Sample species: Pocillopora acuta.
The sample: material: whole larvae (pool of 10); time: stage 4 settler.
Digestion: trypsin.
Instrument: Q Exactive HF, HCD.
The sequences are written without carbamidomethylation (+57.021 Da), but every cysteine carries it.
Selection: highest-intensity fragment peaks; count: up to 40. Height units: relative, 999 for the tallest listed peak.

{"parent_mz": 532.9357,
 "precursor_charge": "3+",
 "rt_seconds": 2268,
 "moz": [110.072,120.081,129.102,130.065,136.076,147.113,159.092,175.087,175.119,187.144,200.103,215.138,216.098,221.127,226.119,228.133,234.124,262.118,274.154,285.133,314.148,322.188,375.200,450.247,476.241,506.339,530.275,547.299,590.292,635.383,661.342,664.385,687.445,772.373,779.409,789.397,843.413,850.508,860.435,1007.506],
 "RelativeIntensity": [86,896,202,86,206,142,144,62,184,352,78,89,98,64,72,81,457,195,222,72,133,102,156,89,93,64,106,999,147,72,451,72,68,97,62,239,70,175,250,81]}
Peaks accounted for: {"y1 +R": 175.119, "y2 +F": 322.188, "y3 +Q": 450.247, "y4 +P": 547.299, "y4²⁺": 274.154, "y5 +N": 661.342, "y6 +Q": 789.397, "y7 +A": 860.435, "y8 +F": 1007.506, "b2 +NF": 262.118, "b3 +L": 375.200, "b5 +NT": 590.292, "y4-NH3": 530.275, "y6-NH3": 772.373, "y7-NH3": 843.413, "a2": 234.124, "int. AQ": 200.103, "int. NT": 216.098, "int. PQ": 226.119, "int. LN": 228.133, "int. AQN": 314.148, "immonium F": 120.081}
Peptide: NFLNTFAQNPQFR
Estimated probability: 99%
PTMs: none
Monoisotopic mass: 1595.7845 Da
Bond coverage: 10 of 12
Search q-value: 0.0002
Measured neutral mass: 1595.785 Da